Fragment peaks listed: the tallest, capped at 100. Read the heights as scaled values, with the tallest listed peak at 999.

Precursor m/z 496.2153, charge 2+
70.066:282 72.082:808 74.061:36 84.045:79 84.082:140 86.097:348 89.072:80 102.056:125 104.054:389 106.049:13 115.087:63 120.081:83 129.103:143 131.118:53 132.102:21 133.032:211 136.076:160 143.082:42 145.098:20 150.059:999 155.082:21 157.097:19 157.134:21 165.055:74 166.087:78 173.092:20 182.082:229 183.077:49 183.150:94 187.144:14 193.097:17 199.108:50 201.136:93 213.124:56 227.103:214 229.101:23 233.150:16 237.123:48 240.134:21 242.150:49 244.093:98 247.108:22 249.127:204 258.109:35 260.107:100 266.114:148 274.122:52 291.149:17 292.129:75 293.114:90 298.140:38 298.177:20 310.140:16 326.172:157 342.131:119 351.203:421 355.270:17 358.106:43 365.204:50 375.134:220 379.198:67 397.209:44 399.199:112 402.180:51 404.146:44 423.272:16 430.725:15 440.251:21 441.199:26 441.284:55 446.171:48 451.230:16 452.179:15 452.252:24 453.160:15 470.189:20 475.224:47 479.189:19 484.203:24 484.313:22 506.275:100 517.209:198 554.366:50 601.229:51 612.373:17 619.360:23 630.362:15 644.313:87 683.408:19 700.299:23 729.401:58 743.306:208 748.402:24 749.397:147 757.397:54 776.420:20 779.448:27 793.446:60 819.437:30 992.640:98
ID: AAMQDPEVM
Conf.: 99%
Mods: none
Chemical formula: C40H66N10O15S2
Theoretical neutral mass: 990.4151 Da
Error: +1.0 ppm
Intensity explained: 45%
Cleavages seen: 6 of 8
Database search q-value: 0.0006
Observed mass: 990.416 Da
Stretches of unproven order: P6-E7
Assignments:
* 70.066 = immonium P
* 72.082 = immonium V
* 84.045 = immonium E-H2O
* 102.056 = immonium E
* 104.054 = immonium M
* 115.087 = a(2)
* 143.082 = b(2)
* 150.059 = y(1)
* 249.127 = y(2)
* 274.122 = b(3)
* 326.172 = int. PEV
* 342.131 = int. DPE
* 375.134 = int. MQD
* 402.180 = b(4)
* 441.199 = int. DPEV
* 446.171 = int. AMQD
* 470.189 = int. QDPE
* 475.224 = y(4)
* 517.209 = b(5)
* 700.299 = y(6)-H2O
* 743.306 = b(7)

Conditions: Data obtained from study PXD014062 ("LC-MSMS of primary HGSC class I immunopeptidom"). This sample is of Homo sapiens origin. Sample conditions: material: ovarian tumor tissue; clinical group: high-grade serous ovarian carcinoma; extract: MHC class I immunoprecipitated peptides (W6/32). The experiment did not involve protease digestion of the sample. Spectrometer: Q Exactive HF.